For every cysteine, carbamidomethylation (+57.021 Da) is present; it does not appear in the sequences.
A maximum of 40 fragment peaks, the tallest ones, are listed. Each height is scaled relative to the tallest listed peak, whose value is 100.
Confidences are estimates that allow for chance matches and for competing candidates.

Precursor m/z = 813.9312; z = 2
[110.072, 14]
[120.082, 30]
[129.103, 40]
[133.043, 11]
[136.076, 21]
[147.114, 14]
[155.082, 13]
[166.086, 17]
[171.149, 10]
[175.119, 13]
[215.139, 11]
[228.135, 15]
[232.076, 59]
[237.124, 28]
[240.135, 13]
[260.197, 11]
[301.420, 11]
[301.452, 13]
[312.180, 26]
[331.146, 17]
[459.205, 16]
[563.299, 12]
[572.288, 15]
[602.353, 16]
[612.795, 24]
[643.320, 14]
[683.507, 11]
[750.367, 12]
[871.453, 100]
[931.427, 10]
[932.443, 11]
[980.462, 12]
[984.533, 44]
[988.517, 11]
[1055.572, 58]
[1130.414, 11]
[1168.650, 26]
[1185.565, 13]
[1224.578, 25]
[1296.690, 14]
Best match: ACVQLALGPDNEVLK
How sure: 0.99
Runners-up: nothing close
Mods: only the fixed ones
Share of listed intensity explained: 57%
Backbone bonds with an ion: 9 of 14
Source protein: Aspartate aminotransferase, mitochondrial (got2a, Q7SYK7)
Organism: Danio rerio
Stretches of unproven order: A1-C2, G8-D10, N11-V13
Peak identities: 871.45 [y(8)], 232.08 [b(2)], 1055.57 [y(10)], 984.53 [y(9)], 129.10 [y(1)-H2O], 1168.65 [y(11)], 331.15 [b(3)], 602.35 [y(5)], 459.21 [b(4)], 228.14 [int. VQ], 572.29 [b(5)], 643.32 [b(6)], 147.11 [y(1)], 1296.69 [y(12)], 155.08 [int. GP], 260.20 [y(2)], 133.04 [Imm-C(cam)]

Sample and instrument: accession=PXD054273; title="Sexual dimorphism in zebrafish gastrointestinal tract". This one is from Danio rerio. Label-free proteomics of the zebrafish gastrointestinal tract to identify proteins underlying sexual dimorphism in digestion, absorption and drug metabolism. Enzymatic digestion was performed using trypsin. Instrument = Q Exactive HF; fragmentation = HCD.